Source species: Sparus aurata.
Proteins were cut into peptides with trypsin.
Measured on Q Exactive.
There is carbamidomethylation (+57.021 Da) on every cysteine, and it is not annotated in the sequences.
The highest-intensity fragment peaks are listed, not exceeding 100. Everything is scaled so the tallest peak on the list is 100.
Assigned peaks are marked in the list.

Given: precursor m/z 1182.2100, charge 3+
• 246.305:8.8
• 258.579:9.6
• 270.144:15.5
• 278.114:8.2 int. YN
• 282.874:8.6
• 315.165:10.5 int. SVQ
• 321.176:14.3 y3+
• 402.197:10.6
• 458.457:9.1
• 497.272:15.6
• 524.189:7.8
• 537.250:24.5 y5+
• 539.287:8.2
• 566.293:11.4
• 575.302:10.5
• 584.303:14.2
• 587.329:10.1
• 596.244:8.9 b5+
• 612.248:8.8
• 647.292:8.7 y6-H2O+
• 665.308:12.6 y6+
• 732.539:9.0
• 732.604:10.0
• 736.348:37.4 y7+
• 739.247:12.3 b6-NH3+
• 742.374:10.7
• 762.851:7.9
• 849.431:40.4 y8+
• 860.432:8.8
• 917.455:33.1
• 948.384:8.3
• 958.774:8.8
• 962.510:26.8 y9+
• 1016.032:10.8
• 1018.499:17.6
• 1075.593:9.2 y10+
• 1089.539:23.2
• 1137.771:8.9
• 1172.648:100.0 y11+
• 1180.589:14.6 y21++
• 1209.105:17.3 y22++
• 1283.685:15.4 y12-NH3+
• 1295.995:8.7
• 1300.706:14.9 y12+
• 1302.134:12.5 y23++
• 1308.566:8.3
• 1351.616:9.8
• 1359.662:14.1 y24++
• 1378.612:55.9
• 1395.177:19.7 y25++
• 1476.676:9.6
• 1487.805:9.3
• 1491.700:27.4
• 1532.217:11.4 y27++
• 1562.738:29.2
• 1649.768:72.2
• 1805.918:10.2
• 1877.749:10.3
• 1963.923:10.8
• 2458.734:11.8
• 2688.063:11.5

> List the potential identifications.
GFYNNCADWGSQDNRICSVQPILLAQSESSK (near certain, 99%)

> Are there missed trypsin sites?
1; cleavage was missed after R15.